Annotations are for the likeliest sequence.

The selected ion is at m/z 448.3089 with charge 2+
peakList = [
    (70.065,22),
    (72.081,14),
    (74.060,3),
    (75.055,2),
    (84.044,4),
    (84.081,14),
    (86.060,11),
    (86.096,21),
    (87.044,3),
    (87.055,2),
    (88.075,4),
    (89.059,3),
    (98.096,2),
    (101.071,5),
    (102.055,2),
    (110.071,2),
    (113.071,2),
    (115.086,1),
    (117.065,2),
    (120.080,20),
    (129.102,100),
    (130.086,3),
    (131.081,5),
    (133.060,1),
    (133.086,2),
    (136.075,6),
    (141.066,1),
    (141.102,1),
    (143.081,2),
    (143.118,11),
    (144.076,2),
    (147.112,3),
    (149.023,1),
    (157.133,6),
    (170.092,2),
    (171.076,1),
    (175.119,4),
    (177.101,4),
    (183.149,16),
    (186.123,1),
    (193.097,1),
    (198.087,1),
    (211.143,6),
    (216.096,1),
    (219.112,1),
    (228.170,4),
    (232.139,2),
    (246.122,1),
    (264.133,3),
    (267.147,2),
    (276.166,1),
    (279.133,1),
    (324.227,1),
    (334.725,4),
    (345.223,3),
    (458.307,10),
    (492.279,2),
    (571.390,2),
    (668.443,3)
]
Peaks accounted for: 175.119 y1, 232.139 y2, 345.223 y3, 458.307 y4, 571.390 y5, 668.443 y6, 334.725 y6^2, 228.170 b2, 211.143 b2-17, 324.227 b6-17^2, 70.065 immonium P, 72.081 immonium V, 84.081 immonium K-17, 86.096 immonium L/I
Shortlist:
- VKPIIIGR (good)
Calculated mass: 894.6015 Da | Matched intensity: 30% | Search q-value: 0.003 | Measured neutral mass: 894.603 Da | Specificity: one end was not made by the enzyme

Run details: Conditions of this sample: genotype: wild type. Proteins were subjected to digestion with trypsin. Which fragmentation method? HCD.